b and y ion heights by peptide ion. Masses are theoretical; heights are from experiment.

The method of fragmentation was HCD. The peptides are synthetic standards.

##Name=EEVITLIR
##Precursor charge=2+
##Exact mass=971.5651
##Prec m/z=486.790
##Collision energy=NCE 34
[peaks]
175.119 / 19 = y1
259.092 / 26 = b2
288.203 / 10 = y2
308.213 / 1 = y5^2
358.161 / 4 = b3
401.287 / 21 = y3
502.335 / 100 = y4
615.419 / 70 = y5
714.487 / 44 = y6
843.530 / 4 = y7

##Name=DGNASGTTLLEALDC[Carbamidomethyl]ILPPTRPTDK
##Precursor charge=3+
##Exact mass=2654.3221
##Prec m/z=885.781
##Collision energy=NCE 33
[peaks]
147.113 / 1 = y1
173.056 / 8 = b2
262.140 / 1 = y2
287.099 / 30 = b3
358.136 / 10 = b4
363.187 / 1 = y3
407.725 / 1 = y7^2
445.168 / 2 = b5
456.251 / 12 = y8^2
460.240 / 5 = y4
502.189 / 1 = b6
512.793 / 1 = y9^2
603.237 / 1 = b7
616.341 / 2 = y5
649.350 / 1 = y11^2
706.864 / 1 = y12^2
717.389 / 1 = y6
763.406 / 1 = y13^2
798.924 / 2 = y14^2
814.442 / 10 = y7
817.369 / 1 = b9
863.446 / 3 = y15^2
911.495 / 100 = y8
919.988 / 4 = y16^2
930.453 / 1 = b10
976.530 / 3 = y17^2
1024.579 / 18 = y9
1027.054 / 3 = y18^2
1059.495 / 1 = b11
1077.577 / 2 = y19^2
1106.088 / 5 = y20^2
1130.532 / 1 = b12
1137.663 / 4 = y10
1149.604 / 8 = y21^2
1185.123 / 2 = y22^2
1243.616 / 1 = b13
1297.693 / 10 = y11
1358.643 / 1 = b14
1412.720 / 9 = y12
1525.804 / 6 = y13
1596.841 / 7 = y14
1725.884 / 5 = y15
1838.968 / 2 = y16

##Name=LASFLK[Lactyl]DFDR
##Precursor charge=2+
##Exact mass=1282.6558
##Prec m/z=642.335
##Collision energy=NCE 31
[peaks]
175.119 / 52 = y1
185.128 / 63 = b2
290.146 / 3 = y2
419.229 / 8 = b4
433.224 / 31 = y6^2
437.214 / 26 = y3
506.759 / 4 = y7^2
550.275 / 2 = y8^2
552.241 / 42 = y4
752.357 / 100 = y5
865.441 / 60 = y6
1012.510 / 26 = y7
1099.542 / 83 = y8
1109.551 / 1 = b9
1170.579 / 14 = y9

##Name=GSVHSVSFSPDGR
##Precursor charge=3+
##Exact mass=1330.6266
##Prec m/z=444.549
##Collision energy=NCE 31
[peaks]
145.061 / 4 = b2
175.119 / 23 = y1
222.614 / 75 = y4^2
232.140 / 100 = y2
244.129 / 5 = b3
266.130 / 14 = y5^2
339.664 / 3 = y6^2
347.167 / 38 = y3
381.188 / 10 = b4
383.180 / 5 = y7^2
468.220 / 10 = b5
476.230 / 1 = y9^2
531.252 / 35 = y5
544.760 / 1 = y10^2
567.289 / 12 = b6
594.294 / 1 = y11^2
654.321 / 24 = b7
678.321 / 9 = y6
765.353 / 8 = y7
801.389 / 5 = b8
888.421 / 4 = b9
951.453 / 1 = y9

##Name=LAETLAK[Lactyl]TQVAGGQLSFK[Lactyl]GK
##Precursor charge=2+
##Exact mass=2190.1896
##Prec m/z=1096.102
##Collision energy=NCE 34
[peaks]
147.113 / 23 = y1
185.128 / 37 = b2
204.134 / 38 = y2
314.171 / 19 = b3
404.250 / 80 = y3
415.219 / 47 = b4
528.303 / 23 = b5
551.319 / 53 = y4
638.351 / 72 = y5
751.435 / 41 = y6
799.456 / 18 = b7
879.493 / 18 = y7
936.515 / 16 = y8
993.536 / 88 = y9
994.539 / 46 = b18^2
1064.573 / 100 = y10
1163.642 / 40 = y11
1291.700 / 34 = y12
1392.748 / 69 = y13

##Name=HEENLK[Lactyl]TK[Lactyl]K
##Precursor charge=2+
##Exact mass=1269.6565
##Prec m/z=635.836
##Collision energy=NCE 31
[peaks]
147.113 / 72 = y1
267.109 / 100 = b2
347.229 / 33 = y2
396.151 / 8 = b3
438.263 / 1 = y6^2
448.277 / 50 = y3
462.725 / 4 = b7^2
510.194 / 9 = b4
562.783 / 4 = b8^2
623.278 / 24 = b5
648.393 / 22 = y4
761.477 / 15 = y5
823.394 / 15 = b6
875.520 / 11 = y6
924.442 / 10 = b7
1004.562 / 48 = y7
1124.558 / 2 = b8
1133.605 / 49 = y8

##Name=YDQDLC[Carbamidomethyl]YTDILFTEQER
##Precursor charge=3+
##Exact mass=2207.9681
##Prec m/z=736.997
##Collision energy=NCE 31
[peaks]
175.119 / 40 = y1
279.098 / 9 = b2
304.162 / 6 = y2
331.659 / 2 = y5^2
407.156 / 9 = b3
432.220 / 19 = y3
522.183 / 18 = b4
561.263 / 32 = y4
626.314 / 2 = y10^2
635.267 / 10 = b5
662.310 / 62 = y5
795.298 / 13 = b6
809.379 / 100 = y6
901.917 / 1 = y14^2
922.463 / 34 = y7
958.361 / 6 = b7
1035.547 / 9 = y8
1150.574 / 8 = y9
1174.436 / 8 = b9
1287.520 / 5 = b10
1400.604 / 2 = b11

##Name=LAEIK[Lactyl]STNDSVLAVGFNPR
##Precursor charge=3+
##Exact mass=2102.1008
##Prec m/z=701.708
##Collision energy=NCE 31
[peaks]
175.119 / 100 = y1
185.128 / 34 = b2
272.172 / 52 = y2
314.171 / 13 = b3
345.190 / 8 = y6^2
427.255 / 8 = b4
437.251 / 2 = y8^2
465.251 / 1 = b8^2
533.283 / 25 = y4
590.305 / 61 = y5
627.371 / 10 = b5
672.356 / 21 = b12^2
757.409 / 7 = b14^2
760.410 / 41 = y7
873.494 / 32 = y8
965.002 / 5 = b18^2
972.562 / 3 = y9
1044.521 / 3 = b9
1059.595 / 5 = y10
1131.553 / 8 = b10
1230.621 / 11 = b11
1343.705 / 3 = b12